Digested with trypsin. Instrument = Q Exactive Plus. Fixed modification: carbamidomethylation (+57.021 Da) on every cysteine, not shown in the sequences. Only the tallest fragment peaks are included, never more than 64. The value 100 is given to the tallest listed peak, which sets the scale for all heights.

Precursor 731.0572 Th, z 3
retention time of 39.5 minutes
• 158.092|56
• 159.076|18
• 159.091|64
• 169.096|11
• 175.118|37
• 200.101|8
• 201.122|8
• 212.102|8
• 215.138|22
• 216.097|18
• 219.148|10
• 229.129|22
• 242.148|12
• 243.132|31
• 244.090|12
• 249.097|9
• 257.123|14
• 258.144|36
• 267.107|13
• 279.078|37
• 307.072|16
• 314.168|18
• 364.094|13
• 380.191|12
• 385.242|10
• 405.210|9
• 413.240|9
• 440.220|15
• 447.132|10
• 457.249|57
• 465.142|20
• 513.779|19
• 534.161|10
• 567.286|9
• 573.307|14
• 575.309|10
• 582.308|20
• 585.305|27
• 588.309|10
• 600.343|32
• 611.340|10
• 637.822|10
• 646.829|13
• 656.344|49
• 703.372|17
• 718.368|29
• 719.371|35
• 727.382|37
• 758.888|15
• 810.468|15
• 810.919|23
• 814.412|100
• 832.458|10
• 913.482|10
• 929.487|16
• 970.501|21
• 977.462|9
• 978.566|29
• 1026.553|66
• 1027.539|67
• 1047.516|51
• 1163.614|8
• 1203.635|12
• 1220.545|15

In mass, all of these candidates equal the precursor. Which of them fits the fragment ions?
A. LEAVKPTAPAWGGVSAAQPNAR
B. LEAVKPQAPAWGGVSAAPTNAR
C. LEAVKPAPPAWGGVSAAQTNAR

Answer: A

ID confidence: almost certain
Identified fragments:
m/z 175.118: y1 +R
m/z 457.249: y4 +PNA
m/z 229.129: y4²⁺
m/z 585.305: y5 +Q
m/z 656.344: y6 +A
m/z 727.382: y7 +A
m/z 814.412: y8 +S
m/z 913.482: y9 +V
m/z 970.501: y10 +G
m/z 1027.539: y11 +G
m/z 243.132: b2 +LE
m/z 314.168: b3 +A
m/z 413.240: b4 +V
m/z 810.468: b8
m/z 978.566: b10 +PA
m/z 611.340: b12²⁺ +WG
m/z 158.092: y1-NH3
m/z 440.220: y4-NH3
m/z 1203.635: b12-H2O
m/z 215.138: a2
m/z 385.242: a4
m/z 159.076: internal-SA
m/z 169.096: internal-AP
m/z 200.101: internal-AQ
m/z 212.102: internal-PN
m/z 258.144: internal-VSA
m/z 159.091: Imm-W